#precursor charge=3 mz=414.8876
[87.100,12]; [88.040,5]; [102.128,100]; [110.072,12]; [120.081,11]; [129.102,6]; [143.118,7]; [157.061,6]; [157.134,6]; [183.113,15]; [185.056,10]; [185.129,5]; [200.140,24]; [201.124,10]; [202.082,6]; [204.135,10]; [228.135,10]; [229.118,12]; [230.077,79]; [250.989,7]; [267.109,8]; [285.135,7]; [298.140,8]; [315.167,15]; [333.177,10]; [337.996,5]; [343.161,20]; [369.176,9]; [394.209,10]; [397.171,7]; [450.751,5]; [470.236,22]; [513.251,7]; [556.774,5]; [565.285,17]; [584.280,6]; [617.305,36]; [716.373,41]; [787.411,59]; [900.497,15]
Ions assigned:
ion	m/z
y2	204.135
y3	333.177
y4	470.236
y5	617.305
y6	716.373
y7	787.411
y7^2	394.209
y8	900.497
y8^2	450.751
y10^2	565.285
b2	229.118
b3	343.161
y1-H2O	129.102
y10-NH3^2	556.774
a2	201.124
a3	315.167
internal LA-CO	157.134
internal LA	185.129
internal NL-CO	200.140
internal N[Deamidated]N-CO	202.082
internal NL	228.135
internal N[Deamidated]N	230.077
internal HE	267.109
internal FH	285.135
immonium H	110.072
immonium F	120.081
Suggested sequence: LN[Deamidated]NLAVFHEGK, 75%; alternatively LNN[Deamidated]LAVFHEGK, 20%
Localization is not certain.
Observed mass: 1241.641 Da

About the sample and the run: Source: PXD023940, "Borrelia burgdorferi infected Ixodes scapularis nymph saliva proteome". Proteins were cut into peptides with trypsin. Source instrument: Q Exactive.